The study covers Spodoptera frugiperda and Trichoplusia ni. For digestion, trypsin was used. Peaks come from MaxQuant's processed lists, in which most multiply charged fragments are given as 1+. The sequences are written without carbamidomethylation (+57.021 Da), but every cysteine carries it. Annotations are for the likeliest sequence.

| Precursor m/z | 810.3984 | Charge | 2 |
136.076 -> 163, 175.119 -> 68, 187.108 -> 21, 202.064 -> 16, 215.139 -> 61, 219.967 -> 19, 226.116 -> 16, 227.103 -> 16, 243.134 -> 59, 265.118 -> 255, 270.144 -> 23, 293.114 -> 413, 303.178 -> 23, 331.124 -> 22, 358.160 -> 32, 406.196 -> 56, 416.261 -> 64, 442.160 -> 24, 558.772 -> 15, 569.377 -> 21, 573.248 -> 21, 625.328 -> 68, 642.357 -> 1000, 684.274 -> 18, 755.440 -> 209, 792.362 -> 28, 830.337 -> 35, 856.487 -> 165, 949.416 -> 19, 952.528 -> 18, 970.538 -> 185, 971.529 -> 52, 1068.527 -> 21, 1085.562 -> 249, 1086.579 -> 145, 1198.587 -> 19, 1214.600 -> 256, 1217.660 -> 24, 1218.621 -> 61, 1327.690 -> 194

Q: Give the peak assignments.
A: imm. Y at 136.076, y1 at 175.119, int(TI) at 215.139, int(PE) at 227.103, int(EL) at 243.134, a2 at 265.118, b2 at 293.114, y2 at 303.178, int(DNT) at 331.124, int(LED) at 358.160, b3 at 406.196, y3 at 416.261, y5-NH3 at 625.328, y5 at 642.357, y6 at 755.440, y7 at 856.487, y8-H2O at 952.528, y8 at 970.538, y9-NH3 at 1068.527, y9 at 1085.562, y10 at 1214.600, y11 at 1327.690

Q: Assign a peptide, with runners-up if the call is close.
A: YELEDNTIPEIQR, very high

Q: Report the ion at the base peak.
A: At m/z 642.357 the ion is y5, which denotes the last 5 residues (PEIQR), charge 1+.

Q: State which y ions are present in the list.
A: y1, y2, y3, y5, y6, y7, y8, y9, y10 and y11.

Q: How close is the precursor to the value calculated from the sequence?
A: The m/z calculates to 810.3992, so the error is -1.0 ppm.

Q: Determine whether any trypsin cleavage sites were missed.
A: Missed cleavages: none.